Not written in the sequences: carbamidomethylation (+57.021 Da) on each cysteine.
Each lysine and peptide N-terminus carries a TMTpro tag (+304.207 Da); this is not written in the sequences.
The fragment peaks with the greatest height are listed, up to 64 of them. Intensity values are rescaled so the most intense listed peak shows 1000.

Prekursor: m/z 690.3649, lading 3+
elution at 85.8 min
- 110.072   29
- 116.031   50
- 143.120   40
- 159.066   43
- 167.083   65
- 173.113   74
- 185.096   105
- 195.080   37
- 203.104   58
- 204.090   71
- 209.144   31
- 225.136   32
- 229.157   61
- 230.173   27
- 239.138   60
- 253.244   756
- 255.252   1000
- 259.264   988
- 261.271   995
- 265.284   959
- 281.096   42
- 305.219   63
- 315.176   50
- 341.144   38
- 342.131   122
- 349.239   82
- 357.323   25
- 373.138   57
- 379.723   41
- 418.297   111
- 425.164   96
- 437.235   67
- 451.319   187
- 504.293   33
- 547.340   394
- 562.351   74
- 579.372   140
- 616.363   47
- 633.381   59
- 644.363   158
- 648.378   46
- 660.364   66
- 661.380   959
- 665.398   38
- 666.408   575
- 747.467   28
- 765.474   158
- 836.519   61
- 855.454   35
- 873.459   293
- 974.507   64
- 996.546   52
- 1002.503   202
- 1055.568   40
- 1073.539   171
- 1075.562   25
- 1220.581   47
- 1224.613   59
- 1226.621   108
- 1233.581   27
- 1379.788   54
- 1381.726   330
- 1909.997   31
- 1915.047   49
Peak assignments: 451.319: y1 | 579.372: y2 | 666.408: y3 | 765.474: y4 | 836.519: y5 | 996.546: y6 | 418.297: b1 | 547.340: b2 | 661.380: b3 | 873.459: b5 | 1002.503: b6 | 1073.539: b7 | 1233.581: b8 | 562.351: y2-NH3 | 747.467: y4-H2O | 644.363: b3-NH3 | 855.454: b5-H2O | 633.381: a3 | 974.507: a6 | 341.144: int(ENP) | 342.131: int(PDE)
Sequence: LENPDEACAVSQK
Est. probability: 0.99
Other contenders: none
Modified residues: only the fixed ones; Theoretical neutral mass: 2068.0756 Da; Precursor error: -1.3 ppm; Share of listed intensity explained: 36%; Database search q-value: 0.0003; From protein: E3 ubiquitin-protein ligase UBR4 isoform X2 (Ubr4, A0A9J7FF48); Measured neutral mass: 2068.073 Da; Order taken from the database: P4-D5

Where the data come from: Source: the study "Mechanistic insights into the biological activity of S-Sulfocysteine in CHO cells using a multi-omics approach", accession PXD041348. The sample material stems from Cricetulus griseus. The sample: run type: fraction series; strain: CHO-K1 GS; material: cells; extract: tryptic peptides, high pH reversed-phase fraction; fraction: fraction 1. Enzymatic digestion was performed using trypsin. Instrument | timsTOF Pro.